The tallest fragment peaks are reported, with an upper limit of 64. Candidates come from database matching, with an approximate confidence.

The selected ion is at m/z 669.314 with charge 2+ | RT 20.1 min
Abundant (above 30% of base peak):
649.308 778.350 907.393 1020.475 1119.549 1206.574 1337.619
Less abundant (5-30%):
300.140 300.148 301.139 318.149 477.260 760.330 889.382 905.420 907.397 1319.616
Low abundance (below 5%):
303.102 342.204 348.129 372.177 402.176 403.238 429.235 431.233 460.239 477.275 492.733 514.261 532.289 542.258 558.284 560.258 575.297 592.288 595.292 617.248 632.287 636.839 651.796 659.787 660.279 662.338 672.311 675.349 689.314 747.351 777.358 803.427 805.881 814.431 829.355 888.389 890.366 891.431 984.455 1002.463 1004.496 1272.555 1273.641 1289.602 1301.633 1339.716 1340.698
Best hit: MSVIEEGDC[Propionamide]KR (prob. 99%)
Modifications: propionamide on C9
Share of listed intensity explained: 81%
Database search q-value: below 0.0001
Taxon: Homo sapiens
Residues whose order the peaks leave open: C9-R11
Annotated peaks: precursor = 1337.619, y8 = 1020.475, y7 = 907.393, y6 = 778.350, y5 = 649.308, y10 = 1206.574, y9 = 1119.549, y3 = 477.260, y7-H2O = 889.382, b3-H2O = 300.140, b3 = 318.149, y6-H2O = 760.330, y4 = 592.288, b4 = 431.233, a4 = 403.238, internal-SVIE = 429.235, y7-NH3 = 890.366, b6 = 689.314, y8-H2O = 1002.463, internal-IEE = 372.177, internal-VIE = 342.204, y3-NH3 = 460.239, b5-H2O = 542.258, y5-NH3 = 632.287

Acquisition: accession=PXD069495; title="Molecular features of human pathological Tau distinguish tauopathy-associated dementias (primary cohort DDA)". Derived from Homo sapiens. Proteins were proteolysed with trypsin. Instrument used: timsTOF Pro.